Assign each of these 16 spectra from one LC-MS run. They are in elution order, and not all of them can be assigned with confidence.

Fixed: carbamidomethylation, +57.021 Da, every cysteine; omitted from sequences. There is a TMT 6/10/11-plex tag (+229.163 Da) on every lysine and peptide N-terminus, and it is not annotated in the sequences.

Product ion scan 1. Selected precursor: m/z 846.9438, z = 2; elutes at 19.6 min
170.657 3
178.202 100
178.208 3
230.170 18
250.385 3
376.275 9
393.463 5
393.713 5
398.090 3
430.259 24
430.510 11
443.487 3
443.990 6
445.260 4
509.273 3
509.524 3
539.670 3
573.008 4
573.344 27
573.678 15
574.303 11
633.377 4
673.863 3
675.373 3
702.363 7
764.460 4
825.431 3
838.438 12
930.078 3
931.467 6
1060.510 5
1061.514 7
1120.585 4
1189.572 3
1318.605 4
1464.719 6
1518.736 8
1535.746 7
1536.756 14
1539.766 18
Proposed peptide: GSAEQTQEQEK
Reliability: probable
Fragment annotation: cleaved tag 230.170, y1 376.275, b3 445.260, b4 574.303, y3 633.377, b5 702.363, p-NH3^2 838.438, b7 931.467, b8 1060.510

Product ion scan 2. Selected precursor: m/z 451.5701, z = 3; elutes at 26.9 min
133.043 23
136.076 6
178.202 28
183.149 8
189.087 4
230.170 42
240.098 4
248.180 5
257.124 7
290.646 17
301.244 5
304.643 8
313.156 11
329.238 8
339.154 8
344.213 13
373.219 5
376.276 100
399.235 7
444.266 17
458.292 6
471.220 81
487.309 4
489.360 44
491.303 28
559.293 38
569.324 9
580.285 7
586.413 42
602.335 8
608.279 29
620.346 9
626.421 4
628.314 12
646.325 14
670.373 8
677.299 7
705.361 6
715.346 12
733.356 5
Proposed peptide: VDDSSEDK
Reliability: secure
Fragment annotation: cleaved tag 230.170, a1 301.244, b1 329.238, y1 376.276, b2 444.266, y2 491.303, b3 559.293, y3-H2O 602.335, y3 620.346, b4-H2O 628.314, b4 646.325, a5 705.361, b5-H2O 715.346, b5 733.356

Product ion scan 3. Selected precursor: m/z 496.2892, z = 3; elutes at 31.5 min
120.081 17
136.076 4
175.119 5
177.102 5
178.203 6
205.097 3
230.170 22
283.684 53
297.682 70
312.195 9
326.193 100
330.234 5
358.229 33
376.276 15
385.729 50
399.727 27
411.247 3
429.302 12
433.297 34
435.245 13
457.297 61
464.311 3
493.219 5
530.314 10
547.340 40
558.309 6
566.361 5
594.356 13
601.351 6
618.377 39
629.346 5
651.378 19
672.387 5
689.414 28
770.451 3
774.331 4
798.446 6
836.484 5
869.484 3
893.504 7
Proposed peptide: QVHGFAANGK
Reliability: secure
Fragment annotation: immonium F 120.081, internal-GF-CO 177.102, internal-GF 205.097, cleaved tag 230.170, b3^2 297.682, b4^2 326.193, a1 330.234, b1 358.229, y1 376.276, b5^2 399.727, a2 429.302, y2 433.297, b6^2 435.245, b2 457.297, y3-NH3 530.314, y3 547.340, a3 566.361, b3 594.356, y4-NH3 601.351, y4 618.377, b4 651.378, y5-NH3 672.387, y5 689.414, a5 770.451, b5 798.446, y6 836.484, b6 869.484, y7 893.504

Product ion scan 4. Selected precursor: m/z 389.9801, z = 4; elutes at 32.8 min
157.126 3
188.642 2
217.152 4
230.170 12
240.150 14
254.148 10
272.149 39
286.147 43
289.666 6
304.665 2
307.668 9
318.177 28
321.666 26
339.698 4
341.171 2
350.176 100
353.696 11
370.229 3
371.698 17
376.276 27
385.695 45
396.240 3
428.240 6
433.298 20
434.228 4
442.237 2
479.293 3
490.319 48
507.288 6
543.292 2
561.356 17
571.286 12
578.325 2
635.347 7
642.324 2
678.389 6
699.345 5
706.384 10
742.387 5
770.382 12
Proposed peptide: M(ox)GHAGAIIAGGK
Reliability: secure
Fragment annotation: y1^2 188.642, y2^2 217.152, cleaved tag 230.170, b3^2 286.147, b4^2 321.666, b5-H2O^2 341.171, b5^2 350.176, b2-CH4SO 370.229, y1 376.276, b6^2 385.695, y2 433.298, b2 434.228, b7^2 442.237, y3 490.319, b3-CH4SO 507.288, a3 543.292, y4 561.356, b3 571.286, b4-CH4SO 578.325, b5-CH4SO 635.347, b4 642.324, b5 699.345, b6-CH4SO 706.384, a6 742.387, b6 770.382

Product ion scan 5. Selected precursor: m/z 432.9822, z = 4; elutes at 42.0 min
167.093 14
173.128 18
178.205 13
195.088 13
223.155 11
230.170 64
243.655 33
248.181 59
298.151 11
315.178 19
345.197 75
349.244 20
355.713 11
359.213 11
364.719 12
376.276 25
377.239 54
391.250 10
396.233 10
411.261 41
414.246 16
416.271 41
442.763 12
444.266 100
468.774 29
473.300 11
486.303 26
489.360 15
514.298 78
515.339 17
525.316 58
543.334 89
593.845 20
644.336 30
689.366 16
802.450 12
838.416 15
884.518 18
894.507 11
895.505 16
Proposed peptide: FHITVGHETVM(ox)GR
Reliability: probable
Fragment annotation: cleaved tag 230.170, y3-CH4SO 315.178, a1 349.244, b4-H2O^2 355.713, b4^2 364.719, b1 377.239, y4-CH4SO 414.246, b6^2 442.763, a2 486.303, b2 514.298, y6-CH4SO 644.336, y8-CH4SO 838.416, b6 884.518

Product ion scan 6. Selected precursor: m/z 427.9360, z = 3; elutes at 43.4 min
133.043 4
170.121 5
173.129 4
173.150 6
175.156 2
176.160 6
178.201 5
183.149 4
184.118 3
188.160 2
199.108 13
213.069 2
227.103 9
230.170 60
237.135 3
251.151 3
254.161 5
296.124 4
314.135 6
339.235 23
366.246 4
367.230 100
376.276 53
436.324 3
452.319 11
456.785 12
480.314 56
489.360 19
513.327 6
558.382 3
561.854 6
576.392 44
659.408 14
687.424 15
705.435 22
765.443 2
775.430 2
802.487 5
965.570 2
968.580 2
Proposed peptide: HLPESLK
Reliability: secure
Fragment annotation: b1^2 184.118, internal-PE-CO 199.108, internal-PE 227.103, cleaved tag 230.170, internal-PES-H2O 296.124, internal-PES 314.135, a1 339.235, b1 367.230, y1 376.276, a2 452.319, b2 480.314, y2 489.360, y3-H2O 558.382, y3 576.392, y4-H2O 687.424, y4 705.435, b5-H2O 775.430, y5 802.487

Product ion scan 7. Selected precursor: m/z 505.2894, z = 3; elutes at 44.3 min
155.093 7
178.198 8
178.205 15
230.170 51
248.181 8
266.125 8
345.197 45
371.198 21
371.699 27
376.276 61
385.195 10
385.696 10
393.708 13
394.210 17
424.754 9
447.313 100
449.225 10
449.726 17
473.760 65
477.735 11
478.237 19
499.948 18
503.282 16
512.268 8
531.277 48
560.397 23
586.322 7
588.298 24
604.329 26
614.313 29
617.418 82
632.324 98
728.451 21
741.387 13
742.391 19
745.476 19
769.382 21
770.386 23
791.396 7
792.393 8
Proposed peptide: DWTHQGIAK
Reliability: secure
Fragment annotation: cleaved tag 230.170, internal-HQ 266.125, b1 345.197, y1 376.276, b4^2 385.195, y2 447.313, b5^2 449.225, b6^2 477.735, a2 503.282, b2 531.277, y3 560.397, a3 604.329, b3-H2O 614.313, y4 617.418, b3 632.324, y5-NH3 728.451, a4 741.387, y5 745.476, b4 769.382

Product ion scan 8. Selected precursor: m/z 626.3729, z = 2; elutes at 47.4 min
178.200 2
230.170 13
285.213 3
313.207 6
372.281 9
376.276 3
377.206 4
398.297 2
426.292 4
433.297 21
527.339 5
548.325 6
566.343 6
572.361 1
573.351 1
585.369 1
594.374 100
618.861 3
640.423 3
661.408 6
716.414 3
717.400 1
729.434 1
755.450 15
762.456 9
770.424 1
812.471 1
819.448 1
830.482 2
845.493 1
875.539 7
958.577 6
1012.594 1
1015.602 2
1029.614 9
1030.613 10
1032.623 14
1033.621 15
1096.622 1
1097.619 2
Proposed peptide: M(ox)ITIDGK
Reliability: secure
Fragment annotation: cleaved tag 230.170, y1 376.276, b1 377.206, b2-CH4SO 426.292, y2 433.297, b3-CH4SO 527.339, y3 548.325, p-CH4SO^2 594.374, b4-CH4SO 640.423, y4 661.408, b5-CH4SO 755.450, y5 762.456, b6-CH4SO 812.471, b5 819.448, y6 875.539

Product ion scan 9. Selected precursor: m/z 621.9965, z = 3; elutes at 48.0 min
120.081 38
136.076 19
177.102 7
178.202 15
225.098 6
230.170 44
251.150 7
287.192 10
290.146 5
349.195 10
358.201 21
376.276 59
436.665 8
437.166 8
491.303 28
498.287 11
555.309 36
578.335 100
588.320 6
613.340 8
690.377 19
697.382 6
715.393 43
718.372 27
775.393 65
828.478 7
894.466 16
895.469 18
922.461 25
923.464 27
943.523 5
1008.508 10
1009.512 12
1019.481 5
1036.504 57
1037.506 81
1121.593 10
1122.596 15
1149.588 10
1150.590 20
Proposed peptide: GPNGYGFNLHSDK
Reliability: secure
Fragment annotation: immonium F 120.081, immonium Y 136.076, internal-HS 225.098, cleaved tag 230.170, internal-LH 251.150, b1 287.192, y4-H2O^2 349.195, y4^2 358.201, y1 376.276, y2 491.303, b3 498.287, b4 555.309, y3 578.335, a5 690.377, y4-H2O 697.382, y4 715.393, b5 718.372, b6 775.393, y5 828.478, a7 894.466, a7 M+1 895.469, b7 922.461, b7 M+1 923.464, a8 1008.508, a8 M+1 1009.512, b8-NH3 1019.481, b8 1036.504, a9 1121.593, b9 1149.588

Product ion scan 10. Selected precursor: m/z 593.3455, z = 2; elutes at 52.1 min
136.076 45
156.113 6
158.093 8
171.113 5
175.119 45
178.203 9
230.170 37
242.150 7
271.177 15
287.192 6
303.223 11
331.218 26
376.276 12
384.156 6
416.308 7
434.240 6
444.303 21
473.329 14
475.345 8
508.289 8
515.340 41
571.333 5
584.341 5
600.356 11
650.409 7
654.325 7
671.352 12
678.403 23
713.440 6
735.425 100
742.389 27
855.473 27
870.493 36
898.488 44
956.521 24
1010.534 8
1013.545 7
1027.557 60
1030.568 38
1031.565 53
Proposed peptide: TIAYGYIR
Reliability: secure
Fragment annotation: immonium Y 136.076, y1-NH3 158.093, y1 175.119, cleaved tag 230.170, y2-NH3 271.177, a1 303.223, b1 331.218, internal-YGY 384.156, a2 416.308, y3-NH3 434.240, b2 444.303, y4 508.289, b3 515.340, p-H2O^2 584.341, a4 650.409, y5-NH3 654.325, y5 671.352, b4 678.403, b5 735.425, y6 742.389, y7 855.473, a6 870.493, b6 898.488

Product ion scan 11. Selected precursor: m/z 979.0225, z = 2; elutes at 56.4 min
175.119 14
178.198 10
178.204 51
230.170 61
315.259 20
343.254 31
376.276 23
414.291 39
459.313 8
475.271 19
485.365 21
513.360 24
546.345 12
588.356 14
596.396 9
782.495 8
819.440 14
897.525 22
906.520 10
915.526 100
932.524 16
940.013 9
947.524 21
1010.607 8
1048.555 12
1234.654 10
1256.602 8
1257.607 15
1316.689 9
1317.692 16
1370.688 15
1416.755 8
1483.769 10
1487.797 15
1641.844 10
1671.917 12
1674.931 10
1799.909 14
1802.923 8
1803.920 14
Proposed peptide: SSAILGQYQAYSGQVR
Reliability: probable
Fragment annotation: y1 175.119, cleaved tag 230.170, b3 475.271, b4 588.356, y11 1256.602

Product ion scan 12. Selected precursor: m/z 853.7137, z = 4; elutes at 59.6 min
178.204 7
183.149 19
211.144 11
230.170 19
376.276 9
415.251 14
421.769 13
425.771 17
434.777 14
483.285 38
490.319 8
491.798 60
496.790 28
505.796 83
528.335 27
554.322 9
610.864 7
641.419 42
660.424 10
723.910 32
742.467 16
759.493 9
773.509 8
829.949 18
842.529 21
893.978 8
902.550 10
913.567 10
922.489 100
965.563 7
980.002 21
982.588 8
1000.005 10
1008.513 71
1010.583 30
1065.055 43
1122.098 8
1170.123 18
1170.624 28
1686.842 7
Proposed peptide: GQILTM(ox)ANPIIGNGGAPDTTARDELGLNK
Reliability: probable
Fragment annotation: cleaved tag 230.170, y1 376.276, b2 415.251, y2 490.319, b3 528.335, b4 641.419, y4 660.424, y11^2 723.910, b5 742.467, y5 773.509, y13^2 829.949, y15^2 893.978, y6 902.550, y16^2 922.489, b8-CH4SO 1010.583

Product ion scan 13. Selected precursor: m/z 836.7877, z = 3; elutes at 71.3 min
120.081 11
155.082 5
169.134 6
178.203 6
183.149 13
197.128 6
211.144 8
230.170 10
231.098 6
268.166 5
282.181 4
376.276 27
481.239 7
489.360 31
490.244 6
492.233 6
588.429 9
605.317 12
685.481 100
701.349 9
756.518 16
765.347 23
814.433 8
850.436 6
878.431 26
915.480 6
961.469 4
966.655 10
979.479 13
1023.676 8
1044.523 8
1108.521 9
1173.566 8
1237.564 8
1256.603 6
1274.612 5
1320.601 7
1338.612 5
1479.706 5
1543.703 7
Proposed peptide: DM(ox)LCITEETFGPLAPVIK
Reliability: secure
Fragment annotation: immonium F 120.081, internal-GP 155.082, internal-PV-CO 169.134, internal-PL-CO 183.149, internal-PV 197.128, internal-PL 211.144, cleaved tag 230.170, internal-TE 231.098, internal-GPL 268.166, internal-PLA 282.181, y1 376.276, y2 489.360, b2 492.233, y3 588.429, b3 605.317, y4 685.481, b4-CH4SO 701.349, y5 756.518, b4 765.347, b5-CH4SO 814.433, a5 850.436, b5 878.431, b6-CH4SO 915.480, b6-H2O 961.469, y7 966.655, b6 979.479, y8 1023.676, b7-CH4SO 1044.523, b7 1108.521, b8-CH4SO 1173.566, b8 1237.564, b9-CH4SO 1274.612, b9-H2O 1320.601, b9 1338.612

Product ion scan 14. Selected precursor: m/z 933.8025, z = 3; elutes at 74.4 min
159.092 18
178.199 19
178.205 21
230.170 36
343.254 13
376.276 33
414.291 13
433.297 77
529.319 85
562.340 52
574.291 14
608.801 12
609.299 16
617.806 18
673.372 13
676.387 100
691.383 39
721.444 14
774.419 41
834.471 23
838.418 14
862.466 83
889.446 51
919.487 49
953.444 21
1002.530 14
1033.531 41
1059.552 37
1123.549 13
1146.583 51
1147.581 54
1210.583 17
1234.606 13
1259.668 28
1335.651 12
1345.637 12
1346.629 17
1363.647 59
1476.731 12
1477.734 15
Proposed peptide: LADFWGNNSEILSGLDM(ox)EEGK
Reliability: secure
Fragment annotation: immonium W 159.092, cleaved tag 230.170, b1 343.254, y1 376.276, b2 414.291, y2 433.297, b3 529.319, y3 562.340, y4-H2O 673.372, b4 676.387, y4 691.383, y5-CH4SO 774.419, a5 834.471, y5 838.418, b5 862.466, y6-CH4SO 889.446, b6 919.487, y6 953.444, y7-CH4SO 1002.530, b7 1033.531, y8-CH4SO 1059.552, y8 1123.549, y9-CH4SO 1146.583, b8 1147.581, y9 1210.583, b9 1234.606, y10-CH4SO 1259.668, a10 1335.651, b10-H2O 1345.637, b10-NH3 1346.629, b10 1363.647, b11 1476.731, b11 M+1 1477.734

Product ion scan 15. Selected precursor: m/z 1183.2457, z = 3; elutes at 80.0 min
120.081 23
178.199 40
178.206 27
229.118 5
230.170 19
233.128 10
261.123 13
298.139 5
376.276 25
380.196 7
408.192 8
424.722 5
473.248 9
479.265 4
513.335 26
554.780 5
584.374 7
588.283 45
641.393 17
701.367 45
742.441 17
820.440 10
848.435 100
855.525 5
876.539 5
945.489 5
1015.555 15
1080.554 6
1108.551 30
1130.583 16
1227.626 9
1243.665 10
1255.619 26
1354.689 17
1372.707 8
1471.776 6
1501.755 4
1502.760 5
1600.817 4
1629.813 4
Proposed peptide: GEGDIFPYFVFGAACSEVEIDCLTGAHK
Reliability: secure
Fragment annotation: immonium F 120.081, internal-DI 229.118, cleaved tag 230.170, internal-PY-CO 233.128, internal-PY 261.123, y1 376.276, internal-FPY 408.192, y2 513.335, y3 584.374, b4 588.283, y4 641.393, b5 701.367, y5 742.441, a6 820.440, b6 848.435, y6 855.525, b7 945.489, y7 1015.555, a8 1080.554, b8 1108.551, y8 1130.583, a9 1227.626, y9 1243.665, b9 1255.619, b10 1354.689, y10 1372.707, y11 1471.776, b11 1501.755, b11 M+1 1502.760, y12 1600.817, b13 1629.813

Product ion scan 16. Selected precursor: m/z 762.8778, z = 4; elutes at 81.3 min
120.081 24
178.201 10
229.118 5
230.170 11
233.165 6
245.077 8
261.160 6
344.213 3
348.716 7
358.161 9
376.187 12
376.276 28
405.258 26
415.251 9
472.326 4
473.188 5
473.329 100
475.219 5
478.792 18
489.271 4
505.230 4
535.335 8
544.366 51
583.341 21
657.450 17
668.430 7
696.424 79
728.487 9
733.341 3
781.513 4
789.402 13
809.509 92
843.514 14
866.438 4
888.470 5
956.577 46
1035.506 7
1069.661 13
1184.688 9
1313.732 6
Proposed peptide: EALMDVM(ox)PYVDILFGNETEAATFAR
Reliability: uncertain
Fragment annotation: immonium F 120.081, cleaved tag 230.170, b5 789.402, y8 866.438, b6 888.470, b7 1035.506

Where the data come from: The sample was prepared from Mus musculus. Sample details: run type: fraction series; material: liver; genotype: Hlcs floxed; time: 24 h fasted; tmt mix: eGFP-injected control and iCre-injected Hlcs liver knockout; fraction: 6. The proteins underwent trypsin digestion. Data were collected with HCD fragmentation on Orbitrap Fusion Lumos.